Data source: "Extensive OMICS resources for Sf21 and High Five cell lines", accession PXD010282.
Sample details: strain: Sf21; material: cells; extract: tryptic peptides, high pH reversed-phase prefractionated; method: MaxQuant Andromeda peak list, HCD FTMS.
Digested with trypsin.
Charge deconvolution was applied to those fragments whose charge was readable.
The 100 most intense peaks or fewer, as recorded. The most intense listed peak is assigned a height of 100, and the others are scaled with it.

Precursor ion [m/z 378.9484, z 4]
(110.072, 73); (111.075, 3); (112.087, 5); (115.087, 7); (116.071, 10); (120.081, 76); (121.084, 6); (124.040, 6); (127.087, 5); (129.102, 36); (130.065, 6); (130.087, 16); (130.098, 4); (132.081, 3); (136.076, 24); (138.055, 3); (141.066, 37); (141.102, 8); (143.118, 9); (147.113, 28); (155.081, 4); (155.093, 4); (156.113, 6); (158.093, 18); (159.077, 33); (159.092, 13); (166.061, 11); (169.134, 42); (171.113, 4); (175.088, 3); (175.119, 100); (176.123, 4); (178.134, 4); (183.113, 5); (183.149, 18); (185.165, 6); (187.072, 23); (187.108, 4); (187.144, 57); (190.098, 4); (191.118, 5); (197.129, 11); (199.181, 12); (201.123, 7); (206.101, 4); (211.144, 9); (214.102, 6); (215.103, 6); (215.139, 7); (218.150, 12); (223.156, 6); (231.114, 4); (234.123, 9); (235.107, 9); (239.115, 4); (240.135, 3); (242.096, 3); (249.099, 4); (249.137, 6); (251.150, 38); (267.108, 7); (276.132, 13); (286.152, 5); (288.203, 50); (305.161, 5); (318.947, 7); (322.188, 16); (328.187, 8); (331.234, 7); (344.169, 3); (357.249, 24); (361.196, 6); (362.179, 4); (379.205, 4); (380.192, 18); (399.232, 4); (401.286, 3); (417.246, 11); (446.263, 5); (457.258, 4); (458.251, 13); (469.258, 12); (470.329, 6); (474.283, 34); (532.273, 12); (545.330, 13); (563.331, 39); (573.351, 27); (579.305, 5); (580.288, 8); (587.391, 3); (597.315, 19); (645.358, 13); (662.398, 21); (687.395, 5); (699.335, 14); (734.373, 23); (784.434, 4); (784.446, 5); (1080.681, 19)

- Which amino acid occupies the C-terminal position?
  R, arginine.

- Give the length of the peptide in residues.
  12 residues long.

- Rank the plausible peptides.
  LHEANTLHQFFR
Probability: 0.99
Alternative assignments: none close

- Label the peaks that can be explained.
  175.12 -> y1, 322.19 -> y2, 469.26 -> y3, 597.32 -> y4, 734.37 -> y5, 251.15 -> b2, 158.09 -> y1-17, 305.16 -> y2-17, 579.31 -> y4-18, 580.29 -> y4-17, 362.18 -> b3-18, 223.16 -> a2, 110.07 -> immonium H, 112.09 -> immonium R-17, 120.08 -> immonium F, 111.08 -> immonium H iso1, 121.08 -> immonium F iso1, 176.12 -> y1 iso1

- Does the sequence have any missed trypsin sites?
  None.